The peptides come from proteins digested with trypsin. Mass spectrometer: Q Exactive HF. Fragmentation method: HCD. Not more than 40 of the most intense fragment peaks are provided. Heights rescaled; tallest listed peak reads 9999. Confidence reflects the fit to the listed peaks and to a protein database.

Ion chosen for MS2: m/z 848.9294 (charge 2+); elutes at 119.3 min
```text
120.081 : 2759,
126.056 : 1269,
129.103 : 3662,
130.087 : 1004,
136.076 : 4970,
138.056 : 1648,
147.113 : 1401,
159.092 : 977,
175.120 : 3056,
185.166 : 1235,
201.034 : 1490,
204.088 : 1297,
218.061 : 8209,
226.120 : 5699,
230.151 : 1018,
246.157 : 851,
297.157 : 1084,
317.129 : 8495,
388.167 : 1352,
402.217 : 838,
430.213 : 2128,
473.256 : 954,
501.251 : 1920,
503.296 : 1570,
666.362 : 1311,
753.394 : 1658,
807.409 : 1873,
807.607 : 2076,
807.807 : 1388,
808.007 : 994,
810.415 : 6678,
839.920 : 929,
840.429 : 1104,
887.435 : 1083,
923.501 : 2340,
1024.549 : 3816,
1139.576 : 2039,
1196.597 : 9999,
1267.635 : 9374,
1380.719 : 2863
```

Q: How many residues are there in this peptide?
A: Residues: 17.

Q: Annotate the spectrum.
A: 175.120 -> y1 +R | 246.157 -> y2 +A | 503.296 -> y5 +GSL | 666.362 -> y6 +Y | 753.394 -> y7 +S | 810.415 -> y8 +G | 923.501 -> y9 +L | 1024.549 -> y10 +T | 1139.576 -> y11 +D | 1196.597 -> y12 +G | 1267.635 -> y13 +A | 1380.719 -> y14 +I | 218.061 -> b2 +GC[+57.0215] | 317.129 -> b3 +V | 430.213 -> b4 +I | 501.251 -> b5 +A | 887.435 -> b9 | 402.217 -> a4 | 473.256 -> a5 | 839.920 -> precursor-H2O++ | 136.076 -> imm. Y | 840.429 -> precursor-H2O++ iso1

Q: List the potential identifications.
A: GC[+57.0215]VIAGDTLGSYGSLAR
Estimated confidence: confident